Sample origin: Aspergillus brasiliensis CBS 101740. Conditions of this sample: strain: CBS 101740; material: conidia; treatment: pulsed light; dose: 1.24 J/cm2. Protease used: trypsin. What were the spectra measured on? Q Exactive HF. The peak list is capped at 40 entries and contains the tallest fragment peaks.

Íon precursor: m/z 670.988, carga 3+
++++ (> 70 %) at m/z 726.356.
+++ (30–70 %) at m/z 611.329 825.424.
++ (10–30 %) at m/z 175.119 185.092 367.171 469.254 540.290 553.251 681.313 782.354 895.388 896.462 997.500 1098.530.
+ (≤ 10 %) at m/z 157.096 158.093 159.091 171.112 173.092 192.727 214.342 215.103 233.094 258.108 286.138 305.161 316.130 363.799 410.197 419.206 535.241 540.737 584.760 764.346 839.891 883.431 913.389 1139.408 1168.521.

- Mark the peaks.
  158.09 -> y1-NH3 | 159.09 -> imm(W) | 171.11 -> internal-AV | 173.09 -> internal-TA | 175.12 -> y1 | 215.10 -> internal-VD | 233.09 -> internal-TM | 258.11 -> internal-DAA | 286.14 -> internal-AVD | 305.16 -> y2-NH3 | 367.17 -> b3 | 469.25 -> y3 | 535.24 -> b4-H2O | 540.29 -> y4 | 553.25 -> b4 | 584.76 -> b10-H2O++ | 611.33 -> y5 | 681.31 -> b5 | 726.36 -> y6 | 764.35 -> b6-H2O | 782.35 -> b6 | 825.42 -> y7 | 895.39 -> b7-H2O | 896.46 -> y8 | 913.39 -> b7 | 997.50 -> y9 | 1168.52 -> b10-H2O

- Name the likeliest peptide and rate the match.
  TQHWQTMTTAVDAAFFR (confidence 99%)

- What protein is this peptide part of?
  Nephrocystin 3-like N-terminal domain-containing protein (ASPBRDRAFT_162737, A0A1L9U5M6), residues 184 to 200.

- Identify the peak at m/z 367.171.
  The annotation at m/z 367.171 is b3, which stands for the first 3 residues (TQH), charge 1+.

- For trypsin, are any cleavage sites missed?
  Zero missed sites.